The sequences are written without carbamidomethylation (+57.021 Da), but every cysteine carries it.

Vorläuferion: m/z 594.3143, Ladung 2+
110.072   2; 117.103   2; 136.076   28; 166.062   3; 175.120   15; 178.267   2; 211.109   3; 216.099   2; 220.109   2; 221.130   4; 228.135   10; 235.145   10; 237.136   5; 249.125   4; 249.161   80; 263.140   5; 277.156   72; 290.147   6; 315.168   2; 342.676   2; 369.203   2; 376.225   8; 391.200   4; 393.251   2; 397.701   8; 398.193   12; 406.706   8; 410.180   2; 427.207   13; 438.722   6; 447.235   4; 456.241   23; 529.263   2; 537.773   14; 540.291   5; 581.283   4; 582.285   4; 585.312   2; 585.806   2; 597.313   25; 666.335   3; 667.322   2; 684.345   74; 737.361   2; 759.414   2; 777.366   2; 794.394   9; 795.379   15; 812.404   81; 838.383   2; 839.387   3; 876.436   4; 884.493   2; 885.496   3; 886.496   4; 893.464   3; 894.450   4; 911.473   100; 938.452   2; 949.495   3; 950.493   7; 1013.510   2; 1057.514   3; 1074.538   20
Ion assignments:
* 175.12 = y1
* 290.15 = y2
* 427.21 = y3
* 540.29 = y4
* 597.31 = y5
* 684.35 = y6
* 342.68 = y6²⁺
* 812.40 = y7
* 406.71 = y7²⁺
* 911.47 = y8
* 456.24 = y8²⁺
* 1074.54 = y9
* 537.77 = y9²⁺
* 277.16 = b2
* 376.23 = b3
* 1013.51 = b9
* 410.18 = y3-NH3
* 666.34 = y6-H2O
* 667.32 = y6-NH3
* 794.39 = y7-H2O
* 795.38 = y7-NH3
* 397.70 = y7-H2O²⁺
* 398.19 = y7-NH3²⁺
* 893.46 = y8-H2O
* 894.45 = y8-NH3
* 447.24 = y8-H2O²⁺
* 1057.51 = y9-NH3
* 529.26 = y9-NH3²⁺
* 249.16 = a2
* 585.31 = prec-H2O²⁺
* 585.81 = prec-NH3²⁺
* 216.10 = internal QS
* 228.14 = internal VQ
* 235.15 = internal YV-CO
* 263.14 = internal YV
* 315.17 = internal VQS
* 391.20 = internal YVQ
* 110.07 = imm(H)
* 136.08 = imm(Y)
Interpretation: IYVQSGIHDR, 99%
Chemical formula: C52H82N16O16 | Calculated mass: 1186.6095 Da | Mass error: +3.9 ppm | Share of listed intensity explained: 90% | Cleavages seen: 9 of 9 | Order not fixed by the main ion series: none

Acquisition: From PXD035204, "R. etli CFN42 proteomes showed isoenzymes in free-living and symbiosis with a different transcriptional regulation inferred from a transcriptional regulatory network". The sample analysed here came from Rhizobium etli CFN 42. Sample conditions: strain: CFN42; material: bacteroids from root nodules; setting: symbiosis with Phaseolus vulgaris; time: 18 days post-inoculation. enzyme=trypsin. The fragmentation method was HCD, and the measurements were made on LTQ.